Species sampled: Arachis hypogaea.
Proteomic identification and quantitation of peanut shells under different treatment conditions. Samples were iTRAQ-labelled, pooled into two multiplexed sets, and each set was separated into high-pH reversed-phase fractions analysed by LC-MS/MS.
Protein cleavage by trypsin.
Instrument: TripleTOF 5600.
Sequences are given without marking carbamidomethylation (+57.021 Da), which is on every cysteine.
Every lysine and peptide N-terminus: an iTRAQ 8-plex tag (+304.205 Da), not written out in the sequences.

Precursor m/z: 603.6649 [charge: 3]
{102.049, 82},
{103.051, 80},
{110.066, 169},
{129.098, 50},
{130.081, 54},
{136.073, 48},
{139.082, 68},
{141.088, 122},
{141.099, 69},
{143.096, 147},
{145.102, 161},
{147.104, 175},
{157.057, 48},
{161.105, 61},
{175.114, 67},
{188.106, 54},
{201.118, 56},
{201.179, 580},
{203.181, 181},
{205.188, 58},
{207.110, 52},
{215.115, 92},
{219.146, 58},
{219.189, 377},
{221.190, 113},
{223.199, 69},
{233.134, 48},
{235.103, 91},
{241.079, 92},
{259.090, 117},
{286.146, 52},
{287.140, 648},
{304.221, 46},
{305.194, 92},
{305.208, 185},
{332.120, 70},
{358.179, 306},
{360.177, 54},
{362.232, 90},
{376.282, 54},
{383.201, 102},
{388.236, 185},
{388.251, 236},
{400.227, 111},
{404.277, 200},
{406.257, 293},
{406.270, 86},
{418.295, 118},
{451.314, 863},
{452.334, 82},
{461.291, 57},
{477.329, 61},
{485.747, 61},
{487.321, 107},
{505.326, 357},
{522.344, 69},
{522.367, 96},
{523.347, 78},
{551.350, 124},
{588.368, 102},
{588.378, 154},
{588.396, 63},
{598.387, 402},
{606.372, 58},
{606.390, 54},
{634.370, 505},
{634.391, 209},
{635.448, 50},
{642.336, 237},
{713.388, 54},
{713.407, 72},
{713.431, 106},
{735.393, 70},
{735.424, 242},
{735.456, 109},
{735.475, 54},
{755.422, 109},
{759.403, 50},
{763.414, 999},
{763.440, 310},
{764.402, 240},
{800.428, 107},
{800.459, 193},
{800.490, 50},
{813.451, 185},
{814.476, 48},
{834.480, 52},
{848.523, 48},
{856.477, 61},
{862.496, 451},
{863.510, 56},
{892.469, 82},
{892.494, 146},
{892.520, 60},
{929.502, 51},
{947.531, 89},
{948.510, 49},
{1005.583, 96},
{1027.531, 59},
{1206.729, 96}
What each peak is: 451.314 [y1] | 598.387 [y2] | 713.407 [y3] | 800.459 [y4] | 947.531 [y5] | 406.257 [b1] | 505.326 [b2] | 634.370 [b3] | 763.414 [b4] | 862.496 [b5] | 929.502 [y5-H2O] | 487.321 [b2-H2O] | 477.329 [a2] | 606.372 [a3] | 735.424 [a4]
Rank 1: TVEEVFSDFK
Assignment confidence: 0.99
Not ruled out: none close
Elemental formula: C69[13C]14H129N17[15N]2O25
Calculated monoisotopic mass: 1807.9817 Da
Bonds covered: 9 of 9
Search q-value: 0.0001
Protein: PHD finger protein ALFIN-LIKE (Ahy_B01g056254, A0A445AYD9)
Position in protein: 11-20
Species: Arachis hypogaea
Measured neutral mass: 1807.973 Da
Order taken from the database: none